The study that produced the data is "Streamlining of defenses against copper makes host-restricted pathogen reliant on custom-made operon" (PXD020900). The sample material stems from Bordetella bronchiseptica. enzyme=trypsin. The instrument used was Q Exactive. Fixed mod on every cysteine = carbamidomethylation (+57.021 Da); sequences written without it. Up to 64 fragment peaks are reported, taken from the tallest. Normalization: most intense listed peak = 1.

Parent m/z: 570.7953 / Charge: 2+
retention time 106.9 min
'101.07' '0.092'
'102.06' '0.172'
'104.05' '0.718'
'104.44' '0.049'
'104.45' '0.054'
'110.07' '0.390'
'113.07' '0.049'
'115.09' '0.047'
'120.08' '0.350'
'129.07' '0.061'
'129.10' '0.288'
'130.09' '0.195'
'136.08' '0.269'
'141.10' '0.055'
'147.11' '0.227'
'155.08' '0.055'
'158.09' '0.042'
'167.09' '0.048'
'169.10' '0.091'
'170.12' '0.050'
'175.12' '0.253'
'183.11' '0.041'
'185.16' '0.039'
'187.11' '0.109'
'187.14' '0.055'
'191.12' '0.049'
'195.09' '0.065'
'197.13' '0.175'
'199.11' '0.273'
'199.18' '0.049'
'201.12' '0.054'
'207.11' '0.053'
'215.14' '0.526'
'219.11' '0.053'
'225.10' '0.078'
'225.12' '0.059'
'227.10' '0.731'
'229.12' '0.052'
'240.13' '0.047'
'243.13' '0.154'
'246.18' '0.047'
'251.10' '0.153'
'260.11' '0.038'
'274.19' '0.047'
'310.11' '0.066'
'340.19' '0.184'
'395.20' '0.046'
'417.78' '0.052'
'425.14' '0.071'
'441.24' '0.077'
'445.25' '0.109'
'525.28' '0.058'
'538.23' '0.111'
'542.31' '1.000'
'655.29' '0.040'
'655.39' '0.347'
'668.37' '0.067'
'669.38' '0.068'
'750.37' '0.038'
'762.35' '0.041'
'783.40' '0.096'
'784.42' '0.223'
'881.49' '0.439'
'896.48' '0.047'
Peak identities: 175.12 [y1], 445.25 [y4], 542.31 [y5], 655.39 [y6], 881.49 [y8], 441.24 [y8²⁺], 129.07 [b2], 260.11 [b3], 158.09 [y1-NH3], 525.28 [y5-NH3], 101.07 [a2], 240.13 [int PAA], 340.19 [int PEL], 102.06 [imm E], 104.05 [imm M]
Leading candidate: AGMPELPAAQR (prob. 0.99)
Modified residues: none | Molecular formula: C48H81N15O15S | Share of listed intensity explained: 38% | Source protein: Aspartyl/glutamyl-tRNA(Asn/Gln) amidotransferase subunit B (gatB, Q7WEV0) | Residues: 297-307